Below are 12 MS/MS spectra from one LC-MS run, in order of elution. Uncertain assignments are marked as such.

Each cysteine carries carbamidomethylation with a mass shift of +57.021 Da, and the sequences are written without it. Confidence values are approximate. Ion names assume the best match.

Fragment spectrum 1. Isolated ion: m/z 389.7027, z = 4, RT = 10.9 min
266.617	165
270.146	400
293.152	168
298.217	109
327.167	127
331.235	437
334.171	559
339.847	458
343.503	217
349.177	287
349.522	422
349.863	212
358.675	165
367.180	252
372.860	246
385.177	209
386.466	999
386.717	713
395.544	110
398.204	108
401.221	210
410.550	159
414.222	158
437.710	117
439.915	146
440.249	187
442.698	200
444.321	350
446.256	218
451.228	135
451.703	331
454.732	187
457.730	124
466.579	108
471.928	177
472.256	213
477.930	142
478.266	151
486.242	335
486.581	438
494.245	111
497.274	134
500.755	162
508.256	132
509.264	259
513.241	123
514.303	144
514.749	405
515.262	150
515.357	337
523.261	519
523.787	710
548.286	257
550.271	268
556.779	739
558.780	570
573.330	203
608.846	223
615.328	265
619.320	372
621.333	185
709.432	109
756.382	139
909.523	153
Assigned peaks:
  414.222 y11^3
  457.730 y8^2
  486.242 y13^3
  486.581 y13^3 13C
  508.256 y9^2
  548.286 y4
  556.779 y10^2
  619.320 y5
  756.382 y6
Best hit: VSEKPTSAHAMIER (confidence 90%)
Theoretical neutral mass: 1554.7824 Da; Backbone bonds with an ion: 8 of 13; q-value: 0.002; Peptide ends: one end was not made by the enzyme

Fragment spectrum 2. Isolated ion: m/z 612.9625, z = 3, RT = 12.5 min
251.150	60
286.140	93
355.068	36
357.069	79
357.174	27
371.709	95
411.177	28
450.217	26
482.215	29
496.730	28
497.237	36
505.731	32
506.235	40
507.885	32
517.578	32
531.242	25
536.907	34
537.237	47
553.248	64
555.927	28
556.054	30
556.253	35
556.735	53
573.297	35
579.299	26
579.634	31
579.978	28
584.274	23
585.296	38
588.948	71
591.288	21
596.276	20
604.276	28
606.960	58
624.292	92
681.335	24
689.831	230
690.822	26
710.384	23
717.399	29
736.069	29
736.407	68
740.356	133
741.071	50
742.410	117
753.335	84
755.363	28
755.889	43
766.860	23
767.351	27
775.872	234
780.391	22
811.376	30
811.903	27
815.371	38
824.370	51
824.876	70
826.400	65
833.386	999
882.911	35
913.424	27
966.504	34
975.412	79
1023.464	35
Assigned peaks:
  286.140 b3
  357.174 b4
  482.215 y3
  496.730 y8-H2O^2
  505.731 y8^2
  506.235 y8^2 13C
  553.248 y4
  555.927 y14^3
  588.948 y15^3
  606.960 prec-NH3^3
  624.292 y5
  689.831 y11^2
  740.356 y12^2
  753.335 y6
  755.363 int(PRDEKE)
  766.860 y13-H2O^2
  767.351 y13-NH3^2
  775.872 y13^2
  824.370 y14-H2O^2
  824.876 y14-NH3^2
  826.400 b8
  833.386 y14^2
  882.911 y15^2
Best hit: AVDATPRDEKEAAFCR at M+1 (confidence 99%)
Theoretical neutral mass: 1834.8632 Da; Backbone bonds with an ion: 10 of 15; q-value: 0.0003

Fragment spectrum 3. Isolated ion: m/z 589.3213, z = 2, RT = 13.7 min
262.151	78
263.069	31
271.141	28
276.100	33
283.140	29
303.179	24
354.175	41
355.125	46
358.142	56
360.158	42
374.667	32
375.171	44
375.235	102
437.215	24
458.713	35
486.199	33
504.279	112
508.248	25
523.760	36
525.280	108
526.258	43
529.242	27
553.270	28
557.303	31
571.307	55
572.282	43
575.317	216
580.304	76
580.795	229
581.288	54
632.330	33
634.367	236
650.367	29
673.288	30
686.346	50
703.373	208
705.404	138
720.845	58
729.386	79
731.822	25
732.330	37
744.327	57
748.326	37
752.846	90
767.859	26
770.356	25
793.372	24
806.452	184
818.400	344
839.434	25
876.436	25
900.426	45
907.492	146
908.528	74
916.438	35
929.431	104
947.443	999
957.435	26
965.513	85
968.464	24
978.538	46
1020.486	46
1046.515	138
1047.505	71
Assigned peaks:
  271.141 b4
  354.175 b5-H2O
  526.258 b7-H2O
  634.367 y6
  705.404 y7
  806.452 y8
  907.492 y9
  965.513 b11
  978.538 y10
Best hit: AGAATTAPRPAPP (confidence 99%)
Theoretical neutral mass: 1176.6251 Da; Backbone bonds with an ion: 6 of 12; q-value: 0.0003; Peptide ends: one end was not made by the enzyme

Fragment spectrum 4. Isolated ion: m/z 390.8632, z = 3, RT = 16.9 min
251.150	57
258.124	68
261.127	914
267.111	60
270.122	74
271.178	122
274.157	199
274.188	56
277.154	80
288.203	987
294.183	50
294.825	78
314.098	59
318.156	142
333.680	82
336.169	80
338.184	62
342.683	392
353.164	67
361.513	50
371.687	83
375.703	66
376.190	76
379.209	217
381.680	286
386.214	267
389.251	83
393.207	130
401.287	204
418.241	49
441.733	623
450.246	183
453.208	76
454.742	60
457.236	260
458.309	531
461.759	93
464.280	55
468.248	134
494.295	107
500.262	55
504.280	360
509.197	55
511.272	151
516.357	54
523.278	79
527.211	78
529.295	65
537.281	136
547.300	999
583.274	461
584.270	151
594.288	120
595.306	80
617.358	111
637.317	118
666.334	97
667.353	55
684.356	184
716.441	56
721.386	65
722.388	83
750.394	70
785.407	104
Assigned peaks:
  258.124 b2
  375.703 y6^2
  386.214 y3
  457.236 y7^2
  523.278 y4
  637.317 y5
  750.394 y6
Best hit: AWYLNHPNR (confidence 65%)

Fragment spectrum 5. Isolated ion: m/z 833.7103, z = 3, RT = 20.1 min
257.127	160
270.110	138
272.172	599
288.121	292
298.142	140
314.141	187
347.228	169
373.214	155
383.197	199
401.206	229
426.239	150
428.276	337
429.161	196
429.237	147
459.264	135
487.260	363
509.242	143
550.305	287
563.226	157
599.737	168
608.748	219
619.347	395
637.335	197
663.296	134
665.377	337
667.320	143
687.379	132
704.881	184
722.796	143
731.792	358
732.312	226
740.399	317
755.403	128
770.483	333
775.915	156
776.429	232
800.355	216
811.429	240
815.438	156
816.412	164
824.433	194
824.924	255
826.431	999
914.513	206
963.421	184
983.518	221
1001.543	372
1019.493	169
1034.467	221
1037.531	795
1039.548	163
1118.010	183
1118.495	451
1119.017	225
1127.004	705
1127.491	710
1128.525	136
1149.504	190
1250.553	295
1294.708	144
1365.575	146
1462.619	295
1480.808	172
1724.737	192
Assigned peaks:
  270.110 b3-H2O
  288.121 b3
  298.142 int(PEA)
  373.214 a4
  383.197 b4-H2O
  401.206 b4
  426.239 int(KPEA)
  429.161 int(PDTD)
  509.242 int(PEAPN)
  667.320 b13-NH3^2
  722.796 y13-H2O^2
  731.792 y13^2
  755.403 b7
  800.355 y7
  826.431 b8
  963.421 y8
  1034.467 y9
  1037.531 b10
  1118.010 b21-H2O^2
  1118.495 b21-NH3^2
  1127.004 b21^2
  1365.575 y12
  1462.619 y13
Best hit: ADTLKPEAPNPDTDAYAHESELD (confidence 90%)
Theoretical neutral mass: 2498.1085 Da; Backbone bonds with an ion: 10 of 22; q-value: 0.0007; Peptide ends: one end was not made by the enzyme

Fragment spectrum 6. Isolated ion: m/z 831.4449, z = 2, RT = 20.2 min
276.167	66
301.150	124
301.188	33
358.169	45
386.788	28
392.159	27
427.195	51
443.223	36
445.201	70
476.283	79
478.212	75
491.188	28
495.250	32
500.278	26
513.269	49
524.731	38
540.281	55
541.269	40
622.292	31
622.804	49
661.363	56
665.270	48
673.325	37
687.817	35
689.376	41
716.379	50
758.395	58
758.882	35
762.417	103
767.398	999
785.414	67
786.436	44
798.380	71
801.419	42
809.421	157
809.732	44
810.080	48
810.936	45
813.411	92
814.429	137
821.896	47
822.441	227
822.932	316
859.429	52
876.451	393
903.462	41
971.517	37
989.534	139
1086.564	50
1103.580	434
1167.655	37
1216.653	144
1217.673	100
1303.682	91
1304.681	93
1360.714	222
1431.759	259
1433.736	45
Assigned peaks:
  276.167 y2
  301.150 b3
  358.169 b4
  427.195 b5-H2O
  443.223 int(NINT)
  445.201 b5
  476.283 y4
  540.281 b6-H2O
  541.269 b6-NH3
  661.363 y6
  716.379 y14^2
  762.417 y7
  767.398 b8-H2O
  785.414 b8
  859.429 y8-NH3
  876.451 y8
  971.517 y9-H2O
  989.534 y9
  1086.564 y10-NH3
  1103.580 y10
  1216.653 y11
  1303.682 y12
  1304.681 y12 13C
  1360.714 y13
  1431.759 y14
Best hit: TQAGSININTNASLTR at M+1 (confidence 90%)
Theoretical neutral mass: 1659.8540 Da; Backbone bonds with an ion: 11 of 15; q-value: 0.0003

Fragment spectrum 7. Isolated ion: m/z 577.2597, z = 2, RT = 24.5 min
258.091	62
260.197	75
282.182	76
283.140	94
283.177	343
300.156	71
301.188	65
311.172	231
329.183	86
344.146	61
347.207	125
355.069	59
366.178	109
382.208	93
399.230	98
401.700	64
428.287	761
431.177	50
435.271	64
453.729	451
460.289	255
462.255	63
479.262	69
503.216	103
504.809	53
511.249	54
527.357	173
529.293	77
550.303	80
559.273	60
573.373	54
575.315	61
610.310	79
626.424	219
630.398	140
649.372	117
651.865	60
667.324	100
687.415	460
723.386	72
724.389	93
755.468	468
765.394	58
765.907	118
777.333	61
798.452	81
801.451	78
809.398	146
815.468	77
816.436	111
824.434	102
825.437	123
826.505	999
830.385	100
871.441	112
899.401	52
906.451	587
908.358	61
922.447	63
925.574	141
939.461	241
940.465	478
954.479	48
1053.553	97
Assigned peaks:
  435.271 y3
  453.729 y7^2
  550.303 y4
  649.372 y5
  809.398 y6
  906.451 y7
Best hit: CSPCVDFLR (confidence 90%)
Theoretical neutral mass: 1152.5056 Da; Backbone bonds with an ion: 5 of 8; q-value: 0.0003; Peptide ends: one end was not made by the enzyme

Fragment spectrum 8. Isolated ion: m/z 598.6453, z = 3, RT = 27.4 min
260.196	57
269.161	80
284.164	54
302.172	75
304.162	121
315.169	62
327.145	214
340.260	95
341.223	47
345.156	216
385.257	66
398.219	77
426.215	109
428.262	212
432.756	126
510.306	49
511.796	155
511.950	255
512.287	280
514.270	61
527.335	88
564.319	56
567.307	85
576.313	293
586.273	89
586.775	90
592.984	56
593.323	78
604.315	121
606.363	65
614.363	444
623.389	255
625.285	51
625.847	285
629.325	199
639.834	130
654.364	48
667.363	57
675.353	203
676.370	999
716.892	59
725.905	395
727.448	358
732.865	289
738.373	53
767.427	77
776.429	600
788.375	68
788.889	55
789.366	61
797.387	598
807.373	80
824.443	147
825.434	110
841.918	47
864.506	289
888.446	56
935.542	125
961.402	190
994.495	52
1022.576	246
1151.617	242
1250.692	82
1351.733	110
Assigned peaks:
  304.162 y2
  315.169 y5^2
  510.306 b5
  514.270 y4-H2O
  586.273 y10^2
  586.775 y10^2 13C
  606.363 b6-NH3
  623.389 b6
  629.325 y5
  789.366 y6
  961.402 y8
Best hit: KNPLGIPLN[+0.9840]GCPLDER (confidence 80%)

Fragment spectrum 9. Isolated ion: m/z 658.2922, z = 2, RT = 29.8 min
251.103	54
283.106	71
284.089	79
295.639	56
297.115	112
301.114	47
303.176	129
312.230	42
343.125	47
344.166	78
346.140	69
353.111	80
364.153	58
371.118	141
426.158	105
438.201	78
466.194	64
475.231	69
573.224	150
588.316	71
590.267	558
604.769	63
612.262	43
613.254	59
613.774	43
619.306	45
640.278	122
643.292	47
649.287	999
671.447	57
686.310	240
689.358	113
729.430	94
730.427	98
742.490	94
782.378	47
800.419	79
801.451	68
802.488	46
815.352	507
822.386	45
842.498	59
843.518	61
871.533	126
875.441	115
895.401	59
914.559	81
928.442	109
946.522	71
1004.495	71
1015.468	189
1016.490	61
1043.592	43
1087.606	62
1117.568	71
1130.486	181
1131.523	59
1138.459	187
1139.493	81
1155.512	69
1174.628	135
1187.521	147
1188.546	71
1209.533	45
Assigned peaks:
  283.106 b3-H2O
  284.089 b3-NH3
  301.114 b3
  371.118 b4-NH3
  426.158 y5
  573.224 y6
  612.262 b6-H2O
  613.254 b6-NH3
  649.287 prec-H2O^2
  686.310 y7
  815.352 y8
  928.442 y9
  1015.468 y10
  1130.486 y11
  1138.459 b11-NH3
  1155.512 b11
  1187.521 y12
Best hit: QGDSIELFEGGAA with a sodium ion in place of a proton (+21.982 Da) (unlocalised) (confidence 90%)

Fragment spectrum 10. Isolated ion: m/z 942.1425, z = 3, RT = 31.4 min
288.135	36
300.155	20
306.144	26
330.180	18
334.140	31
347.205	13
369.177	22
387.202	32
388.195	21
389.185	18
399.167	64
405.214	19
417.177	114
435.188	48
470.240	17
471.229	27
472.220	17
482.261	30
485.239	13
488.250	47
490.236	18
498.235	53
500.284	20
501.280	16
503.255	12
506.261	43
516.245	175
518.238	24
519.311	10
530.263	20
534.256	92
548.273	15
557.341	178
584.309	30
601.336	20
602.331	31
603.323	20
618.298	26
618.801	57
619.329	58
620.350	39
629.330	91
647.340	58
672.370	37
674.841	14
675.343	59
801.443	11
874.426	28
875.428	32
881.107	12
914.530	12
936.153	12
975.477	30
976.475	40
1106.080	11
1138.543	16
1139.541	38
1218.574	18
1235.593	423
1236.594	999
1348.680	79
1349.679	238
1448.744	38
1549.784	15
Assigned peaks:
  482.261 b5-H2O
  498.235 b10^2
  801.443 y7
  914.530 y8
  936.153 prec-H2O^3
Best hit: ALESVDHTAASIEEEAEKIQANELVK (confidence 60%)

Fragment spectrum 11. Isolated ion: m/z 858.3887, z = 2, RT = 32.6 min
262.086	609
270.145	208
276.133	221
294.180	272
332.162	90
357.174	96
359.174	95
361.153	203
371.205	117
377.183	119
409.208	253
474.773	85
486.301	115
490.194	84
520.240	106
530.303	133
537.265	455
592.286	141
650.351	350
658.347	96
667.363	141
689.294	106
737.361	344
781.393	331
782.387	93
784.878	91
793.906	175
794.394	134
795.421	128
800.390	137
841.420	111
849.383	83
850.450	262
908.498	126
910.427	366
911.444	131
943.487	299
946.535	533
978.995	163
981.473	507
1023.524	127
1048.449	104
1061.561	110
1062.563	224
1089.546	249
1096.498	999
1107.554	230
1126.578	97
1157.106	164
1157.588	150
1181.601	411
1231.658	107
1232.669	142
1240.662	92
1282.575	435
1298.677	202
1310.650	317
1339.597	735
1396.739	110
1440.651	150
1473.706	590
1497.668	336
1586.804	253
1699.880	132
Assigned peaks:
  276.133 b3
  294.180 y2
  357.174 int(IQD)
  359.174 b4-H2O
  377.183 b4
  409.208 y3
  520.240 y4-NH3
  537.265 y4
  650.351 y5
  781.393 y6
  849.383 prec-H2O^2
  910.427 y7
  981.473 y8
  1096.498 y9
  1282.575 y10
  1339.597 y11
  1440.651 y12
  1497.668 y13
Best hit: FAGTGWDAEMIQDFK (confidence 99%)
Theoretical neutral mass: 1714.7661 Da; Backbone bonds with an ion: 12 of 14; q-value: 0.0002; Peptide ends: one end was not made by the enzyme

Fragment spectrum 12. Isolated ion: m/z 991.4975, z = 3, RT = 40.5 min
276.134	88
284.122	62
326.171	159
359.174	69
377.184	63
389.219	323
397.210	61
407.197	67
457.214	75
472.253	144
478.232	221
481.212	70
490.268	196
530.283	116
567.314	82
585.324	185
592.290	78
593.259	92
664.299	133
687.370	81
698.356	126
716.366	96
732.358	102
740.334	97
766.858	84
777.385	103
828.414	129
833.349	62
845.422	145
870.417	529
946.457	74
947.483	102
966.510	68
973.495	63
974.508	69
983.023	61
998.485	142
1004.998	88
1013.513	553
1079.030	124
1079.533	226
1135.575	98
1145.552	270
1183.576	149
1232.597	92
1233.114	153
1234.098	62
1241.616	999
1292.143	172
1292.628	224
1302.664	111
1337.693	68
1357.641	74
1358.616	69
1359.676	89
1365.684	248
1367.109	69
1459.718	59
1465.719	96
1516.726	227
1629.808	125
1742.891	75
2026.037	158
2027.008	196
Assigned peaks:
  276.134 int(QF)
  326.171 int(PDL)
  359.174 int(QFT-H2O)
  377.184 int(QFT)
  389.219 b3
  397.210 int(PADI)
  457.214 int(PDLM)
  472.253 b4-H2O
  490.268 b4
  530.283 y4
  567.314 int(PADILG)
  870.417 y7
  946.457 b8
  998.485 y8
  1004.998 y18-NH3^2
  1013.513 y18^2
  1079.030 y19^2
  1079.533 y19^2 13C
  1135.575 y20^2
  1145.552 y9
  1232.597 y22-H2O^2
  1233.114 y22-NH3^2
  1241.616 y22^2
  1292.143 y23^2
  1365.684 y24^2
  1459.718 y12
  1516.726 y13
  1629.808 y14
  1742.891 y15
  2026.037 y18
Best hit: IQFTPDLMPADILGTNVFQPQDHAFR at M+1 (confidence 99%)
Theoretical neutral mass: 2970.4698 Da; Backbone bonds with an ion: 14 of 25; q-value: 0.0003

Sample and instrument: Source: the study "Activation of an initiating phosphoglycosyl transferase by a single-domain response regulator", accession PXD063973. The origin of the sample is Myxococcus xanthus DK 1622. Sample conditions: strain: DK1622 background; material: cells. Enzymatic digestion was performed using trypsin. These are HCD spectra acquired on Orbitrap Exploris 480.